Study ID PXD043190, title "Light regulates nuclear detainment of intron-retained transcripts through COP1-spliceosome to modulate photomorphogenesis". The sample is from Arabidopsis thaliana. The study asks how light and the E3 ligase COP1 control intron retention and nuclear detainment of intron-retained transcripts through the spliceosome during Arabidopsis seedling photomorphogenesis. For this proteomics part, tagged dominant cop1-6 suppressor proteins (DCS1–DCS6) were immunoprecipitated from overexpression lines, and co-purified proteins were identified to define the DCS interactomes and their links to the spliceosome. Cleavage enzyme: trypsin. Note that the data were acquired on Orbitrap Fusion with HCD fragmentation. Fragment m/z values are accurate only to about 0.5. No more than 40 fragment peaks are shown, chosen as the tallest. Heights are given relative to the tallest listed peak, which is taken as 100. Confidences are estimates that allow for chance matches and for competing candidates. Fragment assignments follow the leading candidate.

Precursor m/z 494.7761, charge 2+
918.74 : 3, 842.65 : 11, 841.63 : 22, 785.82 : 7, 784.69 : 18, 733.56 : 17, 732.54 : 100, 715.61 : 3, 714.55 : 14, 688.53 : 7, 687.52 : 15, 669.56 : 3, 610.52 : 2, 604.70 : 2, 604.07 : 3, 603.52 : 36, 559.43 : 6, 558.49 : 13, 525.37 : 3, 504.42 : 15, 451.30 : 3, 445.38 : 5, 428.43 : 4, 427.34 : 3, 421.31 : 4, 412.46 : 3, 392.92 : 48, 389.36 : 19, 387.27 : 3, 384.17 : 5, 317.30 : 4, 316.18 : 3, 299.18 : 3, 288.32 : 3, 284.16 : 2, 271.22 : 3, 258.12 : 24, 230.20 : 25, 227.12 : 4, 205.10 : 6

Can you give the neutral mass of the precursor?
987.538 Da, calculated as (m/z − 1.00728) × 2.

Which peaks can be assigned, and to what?
392.92 is y7²⁺; 841.63 is y8; 784.69 is y7; 687.52 is y6; 558.49 is y5; 842.65 is y8 isotope; 785.82 is y7 isotope; 688.53 is y6 isotope; 205.10 is b2; 559.43 is y5 isotope; 445.38 is y4; 317.30 is y3; 428.43 is y4-NH3; 421.31 is y8²⁺; 427.34 is y4-H2O; 669.56 is y6-H2O; 284.16 is b3-H2O

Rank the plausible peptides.
FGPELQGIK
Estimated confidence: almost certain
Competing matches: -

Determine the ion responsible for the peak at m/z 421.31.
Ion y8²⁺ is the peak at m/z 421.31: the last 8 residues (GPELQGIK), charge 2+.

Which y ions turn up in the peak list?
y3, y4, y5, y6, y7 and y8.